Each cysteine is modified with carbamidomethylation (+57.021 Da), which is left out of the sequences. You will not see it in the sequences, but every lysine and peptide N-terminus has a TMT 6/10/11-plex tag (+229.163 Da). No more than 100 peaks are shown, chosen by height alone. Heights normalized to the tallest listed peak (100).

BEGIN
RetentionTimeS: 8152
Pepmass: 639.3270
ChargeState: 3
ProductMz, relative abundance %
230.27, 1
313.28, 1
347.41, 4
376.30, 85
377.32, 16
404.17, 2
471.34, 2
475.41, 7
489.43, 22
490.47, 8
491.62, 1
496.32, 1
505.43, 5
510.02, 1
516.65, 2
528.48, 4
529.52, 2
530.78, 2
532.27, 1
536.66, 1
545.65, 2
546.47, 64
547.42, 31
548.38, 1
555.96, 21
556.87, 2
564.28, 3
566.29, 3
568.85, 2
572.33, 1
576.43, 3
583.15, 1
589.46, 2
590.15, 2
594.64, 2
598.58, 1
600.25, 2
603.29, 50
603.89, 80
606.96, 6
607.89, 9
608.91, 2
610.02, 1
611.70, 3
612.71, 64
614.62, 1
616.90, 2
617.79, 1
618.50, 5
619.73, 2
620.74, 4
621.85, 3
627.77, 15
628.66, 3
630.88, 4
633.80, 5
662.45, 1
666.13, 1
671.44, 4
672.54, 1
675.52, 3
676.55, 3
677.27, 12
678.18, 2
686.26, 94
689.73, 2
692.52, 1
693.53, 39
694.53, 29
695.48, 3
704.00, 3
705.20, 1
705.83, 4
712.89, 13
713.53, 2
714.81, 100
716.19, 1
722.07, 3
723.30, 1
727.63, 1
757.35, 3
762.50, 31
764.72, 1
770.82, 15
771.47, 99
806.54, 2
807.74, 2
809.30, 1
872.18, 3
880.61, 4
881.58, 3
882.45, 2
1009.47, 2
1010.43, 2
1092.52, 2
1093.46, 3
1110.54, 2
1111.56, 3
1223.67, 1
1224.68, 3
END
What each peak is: 376.30 (y1); 489.43 (y2); 546.47 (y3); 693.53 (y4); 347.41 (y4++); 806.54 (y5); 1009.47 (b7); 555.96 (b8++); 612.71 (b9++); 686.26 (b10++); 770.82 (b12++); 528.48 (y3-H2O); 675.52 (y4-H2O); 603.29 (b9-H2O++); 564.28 (a3); 677.27 (b10-H2O++ or b10-NH3++); 377.32 (y1 13C); 490.47 (y2 13C); 547.42 (y3 13C)
Putative peptide: CDSGCAETLFGLK (near certain, 99%)
Mods: only the fixed ones
Chemical formula: C76[13C]8H136N18[15N]2O26S2
Intensity explained: 50%
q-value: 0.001
Residues the ladder does not order: C1-E7

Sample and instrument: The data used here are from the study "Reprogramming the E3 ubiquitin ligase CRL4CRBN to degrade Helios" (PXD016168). Organism of origin: Homo sapiens. The sample: run type: fraction series; strain: Jurkat; material: cells; health: T-cell acute lymphoblastic leukemia cell line; time: 4 hours; tmt channels: vehicle (DMSO) x3, ALV1 1 µM, ALV2 1 µM; fraction: 12. enzyme=trypsin. These are CID spectra acquired on Orbitrap Fusion Lumos. Fragment m/z values are accurate only to about 0.5.